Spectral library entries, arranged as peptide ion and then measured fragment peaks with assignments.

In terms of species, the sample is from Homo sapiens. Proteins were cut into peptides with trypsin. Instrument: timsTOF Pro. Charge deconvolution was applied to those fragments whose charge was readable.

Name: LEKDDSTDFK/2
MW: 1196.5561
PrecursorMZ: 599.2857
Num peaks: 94
212.11 3
230.08 2
243.13 2
258.14 4
263.10 4
286.15 4
290.15 3
294.18 6 y2
295.19 4
298.11 3
318.09 3
340.13 3
344.19 4
352.17 5
356.20 3
370.14 4
372.17 6
374.21 9
376.17 3
409.21 5 y3
420.21 4
429.22 4
445.22 6
447.19 4
449.25 4
460.23 4
464.69 4
486.25 4
489.24 17
502.23 8
521.26 6
524.20 6
526.76 6
547.26 7
548.28 7
550.29 9
555.77 8
573.28 15
581.25 6
597.29 6 y5
620.32 20
644.25 6
658.29 5
661.33 5
662.26 9
681.33 5
681.86 3
712.32 8 y6
716.37 9
726.32 3
727.32 3
731.29 3
734.33 7
735.35 20
738.27 3
757.28 4
789.35 3 b7
791.30 4
806.32 3
808.33 5
810.35 3
827.34 33 y7
845.41 5
846.44 3
859.41 4
867.43 5
872.41 26
886.40 4
888.38 4
904.39 10 b8
905.39 16
937.42 6 y8-H2O
955.43 12
955.44 36 y8
957.46 4
959.44 2
960.51 3
968.34 2
970.48 2
1015.38 3
1019.51 8
1023.47 5
1066.47 16 y9-H2O
1066.51 4
1066.53 23
1083.50 17
1084.49 8 y9
1093.47 6
1101.54 3
1111.52 17
1151.52 1
1163.57 45
1179.56 35
1197.57 100 p
ID confidence: firm